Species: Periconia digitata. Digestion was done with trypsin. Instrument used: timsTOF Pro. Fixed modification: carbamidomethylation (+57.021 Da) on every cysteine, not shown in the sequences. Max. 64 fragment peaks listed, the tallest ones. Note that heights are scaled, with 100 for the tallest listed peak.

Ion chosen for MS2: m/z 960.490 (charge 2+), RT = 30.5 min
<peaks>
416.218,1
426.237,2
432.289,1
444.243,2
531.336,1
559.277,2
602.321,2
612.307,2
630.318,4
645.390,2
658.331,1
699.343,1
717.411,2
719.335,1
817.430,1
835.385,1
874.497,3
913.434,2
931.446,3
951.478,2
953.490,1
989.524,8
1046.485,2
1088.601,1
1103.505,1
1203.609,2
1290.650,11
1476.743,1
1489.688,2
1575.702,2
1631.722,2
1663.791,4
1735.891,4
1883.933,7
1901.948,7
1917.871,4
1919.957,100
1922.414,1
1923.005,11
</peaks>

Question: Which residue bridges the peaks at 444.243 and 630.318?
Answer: Measured gap 186.075 versus residue mass 186.079: a match to tryptophan (W).

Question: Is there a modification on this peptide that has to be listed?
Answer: Negative.

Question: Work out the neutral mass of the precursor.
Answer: 1918.965 Da, obtained as 2 × (m/z − 1.00728).

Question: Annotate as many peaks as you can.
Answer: [(426.237, "b_5-H2O"), (432.289, "y_4"), (444.243, "b_5"), (602.321, "y_12 2+"), (612.307, "b_6-H2O"), (630.318, "b_6"), (645.390, "y_6"), (699.343, "b_7-H2O"), (874.497, "y_9"), (913.434, "b_9-H2O"), (931.446, "b_9"), (951.478, "parent-H2O 2+"), (989.524, "y_10"), (1046.485, "b_10"), (1088.601, "y_11"), (1103.505, "b_11"), (1203.609, "y_12"), (1290.650, "y_13"), (1476.743, "y_14"), (1575.702, "b_16"), (1919.957, "parent")]

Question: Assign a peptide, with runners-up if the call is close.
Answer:
1. ALASTWSDVDGTANVSVVK, 99%

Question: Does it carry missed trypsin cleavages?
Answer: None were missed.

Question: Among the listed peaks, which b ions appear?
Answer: b5, b6, b9, b10, b11 and b16.

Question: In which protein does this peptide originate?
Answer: Folylpolyglutamate synthase (PDIGIT_LOCUS9073, A0A9W4UHD6), residues 472 to 490.